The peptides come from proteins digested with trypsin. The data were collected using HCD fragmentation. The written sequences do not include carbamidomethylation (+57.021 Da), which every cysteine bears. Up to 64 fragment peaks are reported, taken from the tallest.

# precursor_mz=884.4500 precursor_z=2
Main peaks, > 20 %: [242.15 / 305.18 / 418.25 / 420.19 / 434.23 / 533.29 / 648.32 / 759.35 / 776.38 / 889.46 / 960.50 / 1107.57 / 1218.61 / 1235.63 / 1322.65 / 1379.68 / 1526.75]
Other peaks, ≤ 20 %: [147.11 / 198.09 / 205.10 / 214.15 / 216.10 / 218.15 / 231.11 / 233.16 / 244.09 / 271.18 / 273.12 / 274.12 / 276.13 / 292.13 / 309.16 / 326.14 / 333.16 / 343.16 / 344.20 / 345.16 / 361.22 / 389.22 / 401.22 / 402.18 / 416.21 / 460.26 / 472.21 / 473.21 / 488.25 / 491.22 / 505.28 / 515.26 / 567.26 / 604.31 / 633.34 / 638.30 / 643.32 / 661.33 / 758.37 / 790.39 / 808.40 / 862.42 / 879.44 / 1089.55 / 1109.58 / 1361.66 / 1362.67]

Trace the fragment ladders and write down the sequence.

The precursor's neutral mass is 1766.885 Da, given m/z 884.4500 and charge 2+.

y series from the C-terminal end, starting value H2O + H+ (19.018):
y1 147.11: +128.09 = K
y2 218.15: +71.04 = A
y3 305.18: +87.03 = S
y4 434.23: +129.05 = E
y5 533.29: +99.06 = V
y6 648.32: +115.03 = D
y7 776.38: +128.06 = Q
y8 889.46: +113.08 = L/I
y9 960.50: +71.04 = A
y10 1107.57: +147.07 = F
y12 1322.65: +215.08 = tentatively N + T, or Q + S, order unknown
y13 1379.68: +57.03 = G
y14 1526.75: +147.07 = F
Gap between the last y ion and the whole peptide (MH+): 241.14 = tentatively L/I + Q, order unknown

For the b series, read from the N-terminus and start from a proton (1.007):
b? 242.15: +241.14 = tentatively L/I + Q, order unknown
b? 389.22: +147.07 = F
b? 661.33: +272.11 = a gap of unknown composition
b? 808.40: +147.07 = F
b? 879.44: +71.04 = A

Result: [gap 241.14]FG[gap 215.08]FALQDVESAK, incomplete where a mass is shown. Any L could be I.

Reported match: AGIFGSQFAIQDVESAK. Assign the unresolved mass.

- AGI: calculated 241.143, observed 241.14
- SQ: calculated 215.091, observed 215.08
The whole peptide comes to 1766.884 Da, against 1766.885 measured.

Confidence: 0.99
Interpreted peaks: y1 (147.11), internal SQ-H2O (198.09), internal FG (205.10), a3 (214.15), internal SQ (216.10), y2 (218.15), b3 (242.15), internal QD (244.09), internal GSQ (273.12), internal FGS-H2O (274.12), internal QF (276.13), internal FGS (292.13), y3 (305.18), internal QDV (343.16), a4 (361.22), b4 (389.22), y4-H2O (416.21), internal FGSQ (420.19), y4 (434.23), internal QFAI (460.26), internal QDVE (472.21), b6-H2O (515.26), y5 (533.29), a7 (633.34), b7-H2O (643.32), y6 (648.32), b7 (661.33), y7-H2O (758.37), y7-NH3 (759.35), y7 (776.38), b8-H2O (790.39), b8 (808.40), b9 (879.44), y8 (889.46), y9 (960.50), y10-H2O (1089.55), y10 (1107.57), y11-NH3 (1218.61), y12 (1322.65), y13-H2O (1361.66), y13-NH3 (1362.67), y13 (1379.68), y14 (1526.75)